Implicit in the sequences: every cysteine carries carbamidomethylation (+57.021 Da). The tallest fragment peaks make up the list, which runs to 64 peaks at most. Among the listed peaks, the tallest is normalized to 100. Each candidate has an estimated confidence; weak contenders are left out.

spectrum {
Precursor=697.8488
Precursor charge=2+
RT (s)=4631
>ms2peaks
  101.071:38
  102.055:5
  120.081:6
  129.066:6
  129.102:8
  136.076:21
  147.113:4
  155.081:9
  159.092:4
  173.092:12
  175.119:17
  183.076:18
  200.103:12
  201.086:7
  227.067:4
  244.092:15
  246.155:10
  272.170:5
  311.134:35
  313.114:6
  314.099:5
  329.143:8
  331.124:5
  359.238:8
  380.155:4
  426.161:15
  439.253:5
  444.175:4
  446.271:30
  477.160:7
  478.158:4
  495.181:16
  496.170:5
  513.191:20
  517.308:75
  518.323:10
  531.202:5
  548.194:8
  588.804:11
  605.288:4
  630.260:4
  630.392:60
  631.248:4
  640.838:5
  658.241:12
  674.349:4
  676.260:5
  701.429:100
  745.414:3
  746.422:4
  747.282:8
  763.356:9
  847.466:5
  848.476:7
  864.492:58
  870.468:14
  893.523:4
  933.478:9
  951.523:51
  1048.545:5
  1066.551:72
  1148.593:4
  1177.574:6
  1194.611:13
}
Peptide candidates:
1. EAQDSYAIASLAR (99%)
Theoretical neutral mass: 1393.6838 Da | Mass error: -0.5 ppm | Bond coverage: 11 of 12 | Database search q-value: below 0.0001 | Precursor neutral mass: 1393.683 Da | Residues whose order the peaks leave open: E1-A2
Interpreted peaks:
m/z 101.071: immonium Q
m/z 102.055: a1+
m/z 136.076: immonium Y
m/z 173.092: a2+
m/z 175.119: y1+
m/z 183.076: b2-H2O+
m/z 200.103: int. AQ
m/z 201.086: b2+
m/z 244.092: int. QD
m/z 246.155: y2+
m/z 311.134: b3-H2O+
m/z 313.114: int. QDS-H2O
m/z 329.143: b3+
m/z 331.124: int. QDS
m/z 359.238: y3+
m/z 426.161: b4-H2O+
m/z 444.175: b4+
m/z 446.271: y4+
m/z 513.191: b5-H2O+
m/z 517.308: y5+
m/z 531.202: b5+
m/z 588.804: y11-H2O++
m/z 630.392: y6+
m/z 676.260: b6-H2O+
m/z 701.429: y7+
m/z 847.466: y8-NH3+
m/z 864.492: y8+
m/z 951.523: y9+
m/z 1048.545: y10-H2O+
m/z 1066.551: y10+
m/z 1177.574: y11-NH3+
m/z 1194.611: y11+

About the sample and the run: Peptides were produced with trypsin as the protease. The measurements used Orbitrap Exploris 480 as the mass spectrometer and HCD for fragmentation.